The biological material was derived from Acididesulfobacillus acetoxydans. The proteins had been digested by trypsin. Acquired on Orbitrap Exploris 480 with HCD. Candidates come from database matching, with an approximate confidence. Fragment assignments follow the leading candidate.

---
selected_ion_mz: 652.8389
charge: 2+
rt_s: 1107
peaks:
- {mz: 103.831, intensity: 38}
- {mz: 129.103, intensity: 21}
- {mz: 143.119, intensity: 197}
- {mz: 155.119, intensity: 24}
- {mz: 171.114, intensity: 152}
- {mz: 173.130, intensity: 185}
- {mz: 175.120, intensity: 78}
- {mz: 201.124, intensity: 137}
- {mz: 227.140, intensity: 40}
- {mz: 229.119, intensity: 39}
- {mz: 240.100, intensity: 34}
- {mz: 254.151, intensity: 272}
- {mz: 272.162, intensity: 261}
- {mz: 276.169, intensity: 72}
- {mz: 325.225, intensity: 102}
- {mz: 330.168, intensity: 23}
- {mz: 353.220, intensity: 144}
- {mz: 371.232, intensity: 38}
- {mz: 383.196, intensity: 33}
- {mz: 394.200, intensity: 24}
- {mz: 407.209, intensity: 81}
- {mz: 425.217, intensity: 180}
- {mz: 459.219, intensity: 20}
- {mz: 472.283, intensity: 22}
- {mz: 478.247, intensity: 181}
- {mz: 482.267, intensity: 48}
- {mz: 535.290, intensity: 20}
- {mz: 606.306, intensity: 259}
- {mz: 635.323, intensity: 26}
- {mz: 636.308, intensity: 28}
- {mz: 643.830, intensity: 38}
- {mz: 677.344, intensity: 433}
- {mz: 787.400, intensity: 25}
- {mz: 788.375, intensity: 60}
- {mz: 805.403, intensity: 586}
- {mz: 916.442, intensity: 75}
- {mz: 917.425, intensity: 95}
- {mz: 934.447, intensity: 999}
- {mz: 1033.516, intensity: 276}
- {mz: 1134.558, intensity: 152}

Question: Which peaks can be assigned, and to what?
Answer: y(1) +R = 175.120, y(2) +T = 276.169, y(3) +M = 407.209, y(4) +A = 478.247, y(5) +Q = 606.306, y(6) +A = 677.344, y(7) +Q = 805.403, y(8) +E = 934.447, y(9) +V = 1033.516, y(10) +T = 1134.558, b(2) +GL = 171.114, b(3) +T = 272.162, b(4) +V = 371.232, y(6)-H2O++ = 330.168, y(7)-H2O = 787.400, y(7)-NH3 = 788.375, y(7)-H2O++ = 394.200, y(8)-H2O = 916.442, y(8)-NH3 = 917.425, y(8)-NH3++ = 459.219, b(3)-H2O = 254.151, b(4)-H2O = 353.220, b(5)-H2O = 482.267, a(2) = 143.119, precursor-H2O++ = 643.830, TV-CO internal = 173.130, TV internal = 201.124, VE internal = 229.119

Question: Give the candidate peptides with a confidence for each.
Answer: GLTVEQAQAMTR
Assignment confidence: confident

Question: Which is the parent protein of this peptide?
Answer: Peptidase M29 aminopeptidase II (DEACI_1959, A0A8S0W925), residues 68 to 79.

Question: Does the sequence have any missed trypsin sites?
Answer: Missed sites: 0.

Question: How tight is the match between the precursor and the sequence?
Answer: Error +6.0 ppm vs. calculated m/z 652.8350.